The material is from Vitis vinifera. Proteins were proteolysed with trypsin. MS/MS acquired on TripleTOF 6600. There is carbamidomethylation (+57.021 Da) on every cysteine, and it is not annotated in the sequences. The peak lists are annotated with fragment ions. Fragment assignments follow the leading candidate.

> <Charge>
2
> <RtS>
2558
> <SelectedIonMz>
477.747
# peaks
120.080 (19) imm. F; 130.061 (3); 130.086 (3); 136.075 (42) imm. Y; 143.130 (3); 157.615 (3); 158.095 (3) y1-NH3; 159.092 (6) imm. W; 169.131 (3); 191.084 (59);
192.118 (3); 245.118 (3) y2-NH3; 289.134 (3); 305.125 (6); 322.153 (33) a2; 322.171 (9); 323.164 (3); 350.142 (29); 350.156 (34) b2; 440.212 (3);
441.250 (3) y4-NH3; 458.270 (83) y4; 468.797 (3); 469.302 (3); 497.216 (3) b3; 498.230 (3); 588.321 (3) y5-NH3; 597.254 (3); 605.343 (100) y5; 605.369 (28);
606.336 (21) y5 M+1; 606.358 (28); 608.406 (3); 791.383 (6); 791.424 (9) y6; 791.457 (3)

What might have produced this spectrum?
YWFPVSR (confidence 98%)

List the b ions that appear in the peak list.
b2 and b3.

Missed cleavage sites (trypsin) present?
Zero missed sites.

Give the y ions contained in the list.
y4, y5 and y6.

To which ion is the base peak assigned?
Ion: y5. m/z: 605.343. Corresponds to the last 5 residues (FPVSR), charge 1+.